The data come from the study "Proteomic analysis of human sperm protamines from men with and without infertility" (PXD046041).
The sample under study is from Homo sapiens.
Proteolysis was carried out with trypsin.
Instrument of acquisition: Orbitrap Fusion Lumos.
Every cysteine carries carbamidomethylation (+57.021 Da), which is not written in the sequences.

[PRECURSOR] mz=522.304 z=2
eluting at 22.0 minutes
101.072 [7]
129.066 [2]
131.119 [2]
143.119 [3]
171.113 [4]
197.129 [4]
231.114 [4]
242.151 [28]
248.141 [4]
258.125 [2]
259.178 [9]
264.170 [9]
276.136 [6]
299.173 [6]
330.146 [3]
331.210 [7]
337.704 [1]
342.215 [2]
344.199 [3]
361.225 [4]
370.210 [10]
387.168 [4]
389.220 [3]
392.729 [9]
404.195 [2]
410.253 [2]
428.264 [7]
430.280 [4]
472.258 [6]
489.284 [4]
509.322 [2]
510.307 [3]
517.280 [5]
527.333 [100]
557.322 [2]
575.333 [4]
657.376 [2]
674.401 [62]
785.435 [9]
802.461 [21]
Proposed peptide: AGLQFPVGRV (confidence 0.99)
Modifications: none | Chemical formula: C48H78N14O12 | Calculated monoisotopic mass: 1042.5924 Da | Bonds covered: 6 of 9 | Peptide ends: one end was not made by the enzyme
Assigned peaks: y5 = 527.333, y6 = 674.401, b3 = 242.151, y7 = 802.461, b4 = 370.210, y5^2 = 264.170, y7-17 = 785.435, y3 = 331.210, a2 = 101.072, internal GLQ = 299.173, internal QFPV = 472.258, internal QF = 276.136, b5 = 517.280, internal QF-28 = 248.141, internal PV = 197.129, a5 = 489.284, y4 = 430.280, internal GL = 171.113, internal LQF = 389.220, y5-17 = 510.307, internal FPV = 344.199, internal GL-28 = 143.119, internal PVGR = 410.253, a4 = 342.215, y6-17 = 657.376, b2 = 129.066, y6^2 = 337.704